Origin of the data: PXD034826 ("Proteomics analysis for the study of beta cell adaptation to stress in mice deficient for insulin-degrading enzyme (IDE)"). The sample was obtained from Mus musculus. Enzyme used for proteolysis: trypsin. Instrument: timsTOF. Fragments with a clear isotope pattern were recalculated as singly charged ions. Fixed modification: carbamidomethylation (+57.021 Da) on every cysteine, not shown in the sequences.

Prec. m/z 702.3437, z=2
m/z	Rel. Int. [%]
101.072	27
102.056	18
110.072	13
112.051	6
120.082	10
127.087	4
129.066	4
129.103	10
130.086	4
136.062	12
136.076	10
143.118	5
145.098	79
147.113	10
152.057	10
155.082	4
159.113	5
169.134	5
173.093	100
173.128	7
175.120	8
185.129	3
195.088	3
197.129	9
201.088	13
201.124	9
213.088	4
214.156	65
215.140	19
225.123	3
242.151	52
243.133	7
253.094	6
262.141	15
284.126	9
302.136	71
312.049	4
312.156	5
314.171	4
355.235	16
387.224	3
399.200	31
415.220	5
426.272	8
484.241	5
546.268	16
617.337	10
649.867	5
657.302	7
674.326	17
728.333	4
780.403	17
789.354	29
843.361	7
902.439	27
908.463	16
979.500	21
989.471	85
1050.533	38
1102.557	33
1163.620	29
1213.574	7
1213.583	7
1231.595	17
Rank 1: TAELSLDQFHDK
Est. probability: 0.99
Mods: none
Theoretical neutral mass: 1402.6729 Da
Precursor error: -0.0 ppm
Cleavages seen: 10 of 11
Neutral mass: 1402.673 Da
Peak assignments: 173.093 -> b2; 989.471 -> y8; 145.098 -> a2; 302.136 -> b3; 1102.557 -> y9; 399.200 -> y3; 789.354 -> y6; 902.439 -> y7; 101.072 -> Imm-Q; 215.140 -> int. EL-CO; 102.056 -> Imm-E; 1231.595 -> y10; 674.326 -> y5; 546.268 -> y4; 262.141 -> y2; 201.088 -> int. AE; 110.072 -> Imm-H; 129.103 -> y1-H2O; 120.082 -> Imm-F; 147.113 -> y1; 201.124 -> int. LS; 284.126 -> b3-H2O; 173.128 -> int. LS-CO; 1213.583 -> y10-H2O; 243.133 -> int. EL; 657.302 -> y5-NH3; 253.094 -> int. HD; 484.241 -> b5-H2O; 415.220 -> b4; 314.171 -> int. AEL; 130.086 -> y1-NH3; 155.082 -> b2-H2O; 225.123 -> int. EL-H2O; 387.224 -> a4